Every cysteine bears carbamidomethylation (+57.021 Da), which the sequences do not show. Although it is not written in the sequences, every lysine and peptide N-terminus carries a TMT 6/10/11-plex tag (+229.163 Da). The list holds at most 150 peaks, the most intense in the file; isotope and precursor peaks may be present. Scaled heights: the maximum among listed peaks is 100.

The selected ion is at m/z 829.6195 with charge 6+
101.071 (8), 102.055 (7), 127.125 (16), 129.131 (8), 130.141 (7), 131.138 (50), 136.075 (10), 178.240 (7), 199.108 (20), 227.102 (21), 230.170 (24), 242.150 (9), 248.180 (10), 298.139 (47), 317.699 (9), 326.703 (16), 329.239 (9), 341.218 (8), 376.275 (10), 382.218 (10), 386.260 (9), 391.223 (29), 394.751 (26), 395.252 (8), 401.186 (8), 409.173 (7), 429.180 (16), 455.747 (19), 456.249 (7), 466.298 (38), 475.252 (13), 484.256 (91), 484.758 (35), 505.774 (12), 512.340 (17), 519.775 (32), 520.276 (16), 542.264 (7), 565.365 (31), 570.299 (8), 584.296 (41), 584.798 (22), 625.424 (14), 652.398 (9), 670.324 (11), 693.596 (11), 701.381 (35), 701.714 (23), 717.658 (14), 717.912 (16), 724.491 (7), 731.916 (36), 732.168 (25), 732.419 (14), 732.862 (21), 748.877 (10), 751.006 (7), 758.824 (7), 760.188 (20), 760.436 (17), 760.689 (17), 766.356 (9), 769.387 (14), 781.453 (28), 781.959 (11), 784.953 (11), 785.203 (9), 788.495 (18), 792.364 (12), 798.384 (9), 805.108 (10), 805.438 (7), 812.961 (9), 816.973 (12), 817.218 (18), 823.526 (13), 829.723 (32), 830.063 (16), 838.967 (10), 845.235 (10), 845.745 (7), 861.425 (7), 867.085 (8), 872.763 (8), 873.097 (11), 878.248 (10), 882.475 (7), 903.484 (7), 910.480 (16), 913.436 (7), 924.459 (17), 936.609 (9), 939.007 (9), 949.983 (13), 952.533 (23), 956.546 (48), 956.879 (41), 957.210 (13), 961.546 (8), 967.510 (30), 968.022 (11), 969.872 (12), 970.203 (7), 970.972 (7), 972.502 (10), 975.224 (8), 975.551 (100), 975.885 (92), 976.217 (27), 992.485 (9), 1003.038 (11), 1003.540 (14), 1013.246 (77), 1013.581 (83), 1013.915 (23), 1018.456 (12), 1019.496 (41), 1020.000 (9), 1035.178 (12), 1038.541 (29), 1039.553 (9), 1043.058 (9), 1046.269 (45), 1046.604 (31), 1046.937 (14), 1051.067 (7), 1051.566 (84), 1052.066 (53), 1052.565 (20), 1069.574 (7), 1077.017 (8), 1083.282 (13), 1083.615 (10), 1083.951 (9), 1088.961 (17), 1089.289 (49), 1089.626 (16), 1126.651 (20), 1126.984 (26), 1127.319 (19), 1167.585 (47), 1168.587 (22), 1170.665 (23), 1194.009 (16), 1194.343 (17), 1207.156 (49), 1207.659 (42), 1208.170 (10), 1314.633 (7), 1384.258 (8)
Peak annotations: {"376.28": "y1+ +K", "788.50": "y5+", "394.75": "y5++", "838.97": "y11++", "903.48": "y12++ +E", "939.01": "y13++ +A", "1003.04": "y15++ +AG", "1051.57": "y16++ +P", "701.38": "y16+++", "1207.16": "y19++ +PTL", "805.11": "y19+++", "956.55": "y21+++ +PK", "975.55": "y22+++ +G", "1013.25": "y23+++ +L", "1046.27": "y24+++ +V", "1088.96": "y25+++ +Q", "1126.65": "y26+++ +L", "1194.01": "y28+++ +AM", "329.24": "b1+ +V", "466.30": "b2+ +H", "565.37": "b3+ +V", "652.40": "b4+ +S", "326.70": "b4++", "391.22": "b5++ +E", "910.48": "b6+ +E", "455.75": "b6++", "967.51": "b7+ +G", "484.26": "b7++", "1038.54": "b8+ +A", "519.78": "b8++", "1167.59": "b9+ +E", "584.30": "b9++", "732.86": "b12++ +PEA", "798.38": "b13++ +M", "1043.06": "y16-NH3++", "317.70": "b4-H2O++", "382.22": "b5-H2O++", "475.25": "b7-H2O++", "199.11": "internal PT", "227.10": "internal EP", "242.15": "internal LQ", "298.14": "internal AEP", "341.22": "internal LQV", "429.18": "internal PEAM", "512.34": "internal GPK", "542.26": "internal PEAML", "625.42": "internal LGPK", "670.32": "internal PEAMLQ", "101.07": "Imm-Q", "102.06": "Imm-E", "230.17": "cleaved tag", "127.13": "reporter", "129.13": "reporter", "130.14": "reporter", "131.14": "reporter", "395.25": "y5++ isotope", "456.25": "b6++ isotope", "484.76": "b7++ isotope", "520.28": "b8++ isotope", "584.80": "b9++ isotope", "701.71": "y16+++ isotope", "805.44": "y19+++ isotope", "956.88": "y21+++ isotope", "957.21": "y21+++ 2nd isotope", "975.89": "y22+++ isotope", "976.22": "y22+++ 2nd isotope", "1003.54": "y15++ isotope", "1013.58": "y23+++ isotope", "1013.92": "y23+++ 2nd isotope", "1039.55": "b8+ isotope", "1046.60": "y24+++ isotope", "1046.94": "y24+++ 2nd isotope", "1052.07": "y16++ isotope", "1052.57": "y16++ 2nd isotope", "1089.29": "y25+++ isotope", "1089.63": "y25+++ 2nd isotope", "1126.98": "y26+++ isotope", "1127.32": "y26+++ 2nd isotope", "1168.59": "b9+ isotope", "1194.34": "y28+++ isotope", "1207.66": "y19++ isotope", "1208.17": "y19++ 2nd isotope"}
Leading candidate: VHVSEEGAEPEAMLQVLGPKPTLPAGAEDTAKEDAANRK, probability 99%
PTMs: only the fixed ones | Calculated mass: 4971.6787 Da | Precursor mass error: -1.1 ppm | Residues the ladder does not order: P10-E11, P19-K20, P21-L23, A25-G26, D29-D34, A35-R38

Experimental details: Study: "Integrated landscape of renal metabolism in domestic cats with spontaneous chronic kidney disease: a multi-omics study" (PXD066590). Species of origin: Felis catus. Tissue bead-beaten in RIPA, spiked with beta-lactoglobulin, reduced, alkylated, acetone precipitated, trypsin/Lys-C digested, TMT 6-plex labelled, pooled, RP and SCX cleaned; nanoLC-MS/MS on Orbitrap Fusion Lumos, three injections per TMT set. Recorded for this sample: material: kidney medulla. Proteolytic enzyme: trypsin. MS used: Orbitrap Fusion Lumos.